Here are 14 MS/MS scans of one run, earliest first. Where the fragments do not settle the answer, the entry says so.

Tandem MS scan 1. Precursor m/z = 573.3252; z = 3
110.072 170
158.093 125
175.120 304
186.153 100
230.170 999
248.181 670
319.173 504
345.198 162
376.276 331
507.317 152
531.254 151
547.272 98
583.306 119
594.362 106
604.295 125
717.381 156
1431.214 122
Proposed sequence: [+229.1629]-DMAGLLK[+229.1629]PDSGR, probability 99%
Molecular formula: C68[13C]8H130N18[15N]2O22S | Monoisotopic mass: 1716.9598 Da
Fragment annotation: y1-NH3 158.09, y1 175.12, tag ion 230.17, y3 319.17, b1 345.20, y5 531.25, b3 547.27, b7^2 594.36, b4 604.30, b5 717.38

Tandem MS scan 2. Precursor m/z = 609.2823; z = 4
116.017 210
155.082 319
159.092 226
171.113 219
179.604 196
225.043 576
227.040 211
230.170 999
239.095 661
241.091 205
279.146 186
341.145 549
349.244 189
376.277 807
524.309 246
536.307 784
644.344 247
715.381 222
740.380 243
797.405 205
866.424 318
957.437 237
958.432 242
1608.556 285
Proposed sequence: [+229.1629]-FFSEGC[+57.0215]APGADPTSNMC[+57.0215]K[+229.1629], probability 90%
Molecular formula: C98[13C]8H162N24[15N]2O33S3 | Monoisotopic mass: 2433.1169 Da
Fragment annotation: tag ion 230.17, int. PGAD 341.15, a1 349.24, y1 376.28, b2 524.31, y2 536.31, b4 740.38, b5 797.41, b6 957.44, b6 iso1 958.43

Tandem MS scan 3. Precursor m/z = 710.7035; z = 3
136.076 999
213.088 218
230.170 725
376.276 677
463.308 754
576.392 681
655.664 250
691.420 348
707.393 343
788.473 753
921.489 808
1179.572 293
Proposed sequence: [+229.1629]-LNYSVDEEYPDLSK[+229.1629], probability 99%
Molecular formula: C90[13C]8H150N18[15N]2O32 | Monoisotopic mass: 2129.0934 Da
Fragment annotation: immonium Y 136.08, int. PD 213.09, tag ion 230.17, y1 376.28, y2 463.31, y3 576.39, y4 691.42, b4 707.39, y5 788.47, b6 921.49, b8 1179.57

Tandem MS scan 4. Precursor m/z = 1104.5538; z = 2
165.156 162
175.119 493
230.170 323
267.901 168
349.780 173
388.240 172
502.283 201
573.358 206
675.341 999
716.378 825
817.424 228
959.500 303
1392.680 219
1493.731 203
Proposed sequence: [+229.1629]-GTGGVDTAAVGGVFDISNADR, probability 90%
Molecular formula: C90[13C]4H151N26[15N]O34 | Monoisotopic mass: 2207.1021 Da
Fragment annotation: y1 175.12, tag ion 230.17, b2 388.24, b4 502.28, y6 675.34, b6 716.38, b7 817.42, b9 959.50

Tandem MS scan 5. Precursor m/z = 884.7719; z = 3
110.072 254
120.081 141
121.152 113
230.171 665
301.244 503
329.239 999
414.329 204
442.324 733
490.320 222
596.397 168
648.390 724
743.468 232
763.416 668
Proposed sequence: [+229.1629]-VIPGFMC[+57.0215]QGGDFTNHNGTGGK[+229.1629], probability 90%
Molecular formula: C109[13C]8H180N30[15N]2O34S2 | Monoisotopic mass: 2651.2990 Da
Fragment annotation: immonium H 110.07, immonium F 120.08, tag ion 230.17, a1 301.24, b1 329.24, a2 414.33, b2 442.32, y3 490.32, b4 596.40, y5 648.39, b5 743.47

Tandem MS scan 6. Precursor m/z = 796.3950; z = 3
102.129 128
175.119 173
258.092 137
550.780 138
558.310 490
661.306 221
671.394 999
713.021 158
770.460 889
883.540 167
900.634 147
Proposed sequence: [+229.1629]-DVGGIVLANAC[+57.0215]GPC[+57.0215]IGQWDR, probability 90%
Molecular formula: C99[13C]4H164N29[15N]O31S2 | Monoisotopic mass: 2386.1725 Da
Fragment annotation: y1 175.12, int. PC[+57.0215] 258.09, b4 558.31, y5 661.31, b5 671.39, b6 770.46, b7 883.54

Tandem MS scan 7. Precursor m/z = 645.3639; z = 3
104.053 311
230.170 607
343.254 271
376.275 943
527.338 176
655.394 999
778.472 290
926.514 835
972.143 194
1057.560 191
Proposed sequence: [+229.1629]-LPSAGVGDMVMATVK[+229.1629], probability 99%
Molecular formula: C79[13C]8H150N18[15N]2O24S2 | Monoisotopic mass: 1933.0782 Da
Fragment annotation: immonium M 104.05, tag ion 230.17, b1 343.25, y1 376.28, b3 527.34, b5 655.39, y5 778.47, b8 926.51, b9 1057.56

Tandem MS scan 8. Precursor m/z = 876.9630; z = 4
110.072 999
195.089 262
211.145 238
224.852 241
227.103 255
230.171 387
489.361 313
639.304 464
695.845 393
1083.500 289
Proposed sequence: [+229.1629]-YASIC[+57.0215]QMHGIVPIVEPEILPDGDHDLK[+229.1629], probability 60%; alternatively something unlisted, probability 40%
Fragment annotation: immonium H 110.07, int. HG 195.09, int. PI 211.15, int. EP 227.10, tag ion 230.17, y2 489.36, b9^2 639.30, b10^2 695.85, b7 1083.50

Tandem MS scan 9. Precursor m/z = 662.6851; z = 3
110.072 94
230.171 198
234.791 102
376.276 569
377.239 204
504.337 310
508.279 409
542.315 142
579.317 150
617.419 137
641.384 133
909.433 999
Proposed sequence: [+229.1629]-FMATNDLMSELQK[+229.1629], probability 99%
Molecular formula: C81[13C]8H146N18[15N]2O26S2 | Monoisotopic mass: 1985.0368 Da
Fragment annotation: tag ion 230.17, y1 376.28, b1 377.24, y2 504.34, b2 508.28, b3 579.32, y3 617.42, b6 909.43

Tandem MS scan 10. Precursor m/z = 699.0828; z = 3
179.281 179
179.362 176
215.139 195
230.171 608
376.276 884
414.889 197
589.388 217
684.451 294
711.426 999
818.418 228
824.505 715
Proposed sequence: [+229.1629]-PGVVEIPTLEELNVK[+229.1629], probability 90%
Molecular formula: C90[13C]8H165N19[15N]2O28 | Monoisotopic mass: 2094.2342 Da
Fragment annotation: int. TL 215.14, tag ion 230.17, y1 376.28, y3 589.39, b5 711.43, b6 824.51

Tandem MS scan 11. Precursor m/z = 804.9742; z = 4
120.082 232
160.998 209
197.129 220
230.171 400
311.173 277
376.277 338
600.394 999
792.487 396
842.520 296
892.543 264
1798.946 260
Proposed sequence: [+229.1629]-VETGLLK[+229.1629]PGMVVTFAPVNVTTEVK[+229.1629], probability 60%; alternatively something unlisted, probability 40%
Fragment annotation: immonium F 120.08, int. PV 197.13, tag ion 230.17, int. PVN 311.17, y1 376.28, b7^2 600.39, b11^2 792.49, b6 842.52, b13^2 892.54

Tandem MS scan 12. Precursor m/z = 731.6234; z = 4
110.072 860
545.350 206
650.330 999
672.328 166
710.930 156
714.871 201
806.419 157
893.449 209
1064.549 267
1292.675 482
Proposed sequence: [+229.1629]-LTTPSYGDLNHLVSATMSGVTTC[+57.0215]LR, probability 90%
Molecular formula: C122[13C]4H208N33[15N]O41S2 | Monoisotopic mass: 2922.4782 Da
Fragment annotation: immonium H 110.07, b3 545.35, y5 650.33, b11^2 714.87, y7 806.42, y8 893.45, b8 1064.55

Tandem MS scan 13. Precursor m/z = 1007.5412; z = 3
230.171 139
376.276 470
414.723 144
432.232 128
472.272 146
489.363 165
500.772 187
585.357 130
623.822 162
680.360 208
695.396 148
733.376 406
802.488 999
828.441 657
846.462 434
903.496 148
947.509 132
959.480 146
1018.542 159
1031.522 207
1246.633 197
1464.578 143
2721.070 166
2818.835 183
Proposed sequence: [+229.1629]-GVMSELTANNLLAGLTGSEMPSELK[+229.1629], probability 90%
Molecular formula: C124[13C]8H224N30[15N]2O43S2 | Monoisotopic mass: 3019.5976 Da
Fragment annotation: tag ion 230.17, y1 376.28, y2 489.36, b5 733.38, y5 802.49, b6 846.46, b7 947.51, b8 1018.54, b10 1246.63
Probable co-eluting peptide: [+229.1629]-NQLQDMAVSTGGTVFGDEAMGLALEDIQAHDFGK[+229.1629], 4+, precursor 1006.75. Ions: b2 472.27, b3 585.36, y4 695.40, b5 828.44, y6 903.50, b6 959.48

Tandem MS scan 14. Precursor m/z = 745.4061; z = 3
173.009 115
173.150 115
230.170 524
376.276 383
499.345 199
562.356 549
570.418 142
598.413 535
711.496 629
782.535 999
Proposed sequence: [+229.1629]-VLGVLAMIDEGETDWK[+229.1629], probability 90%
Molecular formula: C95[13C]8H166N20[15N]2O30S | Monoisotopic mass: 2233.2070 Da
Fragment annotation: tag ion 230.17, y1 376.28, b3 499.35, y2 562.36, a4 570.42, b4 598.41, b5 711.50, b6 782.54

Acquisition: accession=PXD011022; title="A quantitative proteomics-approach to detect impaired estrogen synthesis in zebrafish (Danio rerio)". The sample originates from Danio rerio. Conditions of this sample: material: testis; time: 21 days exposure. The protease used was trypsin. Instrument for these spectra: Q Exactive.